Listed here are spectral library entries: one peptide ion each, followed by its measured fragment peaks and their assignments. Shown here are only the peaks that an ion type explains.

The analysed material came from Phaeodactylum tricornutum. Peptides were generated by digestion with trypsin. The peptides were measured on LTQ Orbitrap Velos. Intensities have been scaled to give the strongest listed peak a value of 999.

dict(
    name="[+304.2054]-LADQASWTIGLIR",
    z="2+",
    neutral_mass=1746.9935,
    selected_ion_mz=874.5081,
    mzs=[112.087,158.092,159.092,175.119,244.093,271.177,288.203,305.210,315.130,390.299,418.293,441.281,458.309,489.331,571.390,604.358,672.440,732.415,803.453,858.523,872.473,890.480,945.555,1016.586,1126.639,1127.630,1144.646,1259.675,1330.709,1443.795],
    intensities=[97,105,254,999,90,207,96,349,126,186,814,73,195,209,124,363,157,132,139,113,76,123,228,174,72,175,664,212,530,827],
    ion=["imm(R-17)","y1-17","imm(W)","y1","internal DQ","y2-17","y2","cleaved tag","internal ADQ","a1","b1","y4-17","y4","b2","y5","b3","y6","b4","b5","y7","b6-18","b6","y8","y9","y10-18","y10-17","y10","y11","y12","b11-17"]
)
Reliability: confident

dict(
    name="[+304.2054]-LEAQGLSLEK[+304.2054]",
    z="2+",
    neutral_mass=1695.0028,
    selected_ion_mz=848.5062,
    mzs=[257.125,258.143,305.209,390.297,418.293,447.286,451.314,519.341,547.335,580.358,590.382,618.372,693.437,718.435,746.430,780.471,803.454,888.545,916.537,950.580,985.551,1003.573,1098.636,1149.679,1245.716,1278.700],
    intensities=[75,79,528,231,999,83,628,213,971,209,132,442,107,99,462,229,573,193,325,175,156,158,90,127,85,117],
    ion=["internal AQG","internal GLS","cleaved tag","a1","b1","y5(2+)","y1","a2","b2","y2","a3","b3","y3","a4","b4","y4","b5","a6","b6","y6","b7-18","b7","b8-18","y8","b9","y9"]
)
Reliability: confident

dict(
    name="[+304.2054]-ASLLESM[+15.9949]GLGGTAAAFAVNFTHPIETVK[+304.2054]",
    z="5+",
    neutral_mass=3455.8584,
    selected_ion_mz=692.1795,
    mzs=[102.055,219.113,376.244,451.314,463.277,564.341,576.360,688.395,688.898,689.451,736.900,745.419,794.951,818.493,830.471,830.971,904.006,939.525,940.027,975.040,975.544,990.613,1109.579],
    intensities=[111,95,174,656,105,154,661,153,238,400,140,847,999,505,888,994,704,317,459,188,270,569,303],
    ion=["imm(E)","internal AF","b1","y1","b2","y7(2+)","b3","y9(2+)","y9(2+) iso1","b4","y10-17(2+)","y10(2+)","y11(2+)","b5","y12(2+)","y12(2+) iso1","y13(2+)","y14(2+)","y14(2+) iso1","y15(2+)","y15(2+) iso1","y6","b8"]
)
Reliability: confident

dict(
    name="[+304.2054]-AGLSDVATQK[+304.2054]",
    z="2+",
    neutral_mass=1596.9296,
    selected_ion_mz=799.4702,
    mzs=[101.071,230.113,258.145,305.210,348.251,376.246,433.269,451.317,518.360,546.354,562.344,579.374,615.373,633.385,680.422,730.404,748.410,751.455,819.488,847.481,850.527,918.515,1001.554,1019.561,1052.582,1147.618,1222.695],
    intensities=[50,53,45,239,79,708,468,392,187,255,70,119,44,66,217,43,999,185,68,334,139,271,105,60,67,52,79],
    ion=["imm(Q)","internal TQ","internal GLS","cleaved tag","a1","b1","b2","y1","a3","b3","y2-17","y2","b4-18","b4","y3","b5-18","b5","y4","a6","b6","y5","b7","b8-18","b8","y7","b9","y9"]
)
Reliability: confident

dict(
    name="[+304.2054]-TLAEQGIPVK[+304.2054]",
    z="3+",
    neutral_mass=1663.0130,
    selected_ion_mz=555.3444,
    mzs=[101.071,102.055,305.208,324.221,406.257,451.314,519.341,550.383,590.376,647.436,719.421,847.476,904.499],
    intensities=[97,120,221,368,90,999,194,205,249,831,225,117,673],
    ion=["imm(Q)","imm(E)","cleaved tag","y3(2+)","b1","y1","b2","y2","b3","y3","b4","b5","b6"]
)
Reliability: confident